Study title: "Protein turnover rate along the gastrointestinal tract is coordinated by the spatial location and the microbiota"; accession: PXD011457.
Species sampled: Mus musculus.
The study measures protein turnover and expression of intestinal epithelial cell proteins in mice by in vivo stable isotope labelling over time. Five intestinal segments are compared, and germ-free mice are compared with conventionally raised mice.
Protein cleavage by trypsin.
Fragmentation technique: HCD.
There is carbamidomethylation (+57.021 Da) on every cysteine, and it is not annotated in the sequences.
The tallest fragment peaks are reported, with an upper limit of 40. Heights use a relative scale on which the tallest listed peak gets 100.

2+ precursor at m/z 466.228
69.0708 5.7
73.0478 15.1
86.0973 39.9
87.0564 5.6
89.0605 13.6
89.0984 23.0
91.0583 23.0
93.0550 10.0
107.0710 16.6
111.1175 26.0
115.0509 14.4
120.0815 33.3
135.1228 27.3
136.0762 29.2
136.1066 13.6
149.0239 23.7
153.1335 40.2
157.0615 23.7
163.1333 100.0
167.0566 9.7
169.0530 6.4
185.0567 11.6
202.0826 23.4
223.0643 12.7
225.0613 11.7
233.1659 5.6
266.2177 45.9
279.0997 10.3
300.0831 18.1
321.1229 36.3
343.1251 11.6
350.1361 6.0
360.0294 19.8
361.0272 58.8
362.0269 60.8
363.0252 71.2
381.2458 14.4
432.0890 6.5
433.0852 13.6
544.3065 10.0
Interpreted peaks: y1 +K[Label:13C(6)] at 153.1335, y2 +L at 266.2177, y3 +D at 381.2458, y4 +Y at 544.3065, b2 +SN at 202.0826, y1-H2O at 135.1228, y1-NH3 at 136.1066, b2-NH3 at 185.0567, b3-NH3 at 300.0831, internal-DAY at 350.1361, L/I immonium at 86.0973, N immonium at 87.0564, Y immonium at 136.0762
Best candidate: SNDAYDLK[Label:13C(6)]
Estimated probability: 0.99
Could also be: nothing close
Mods: a heavy SILAC label on K8
Share of listed intensity explained: 30%
Bonds covered: 5 of 7
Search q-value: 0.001
Neutral mass: 930.441 Da
Order not shown by the fragments: S1-N2, D3-A4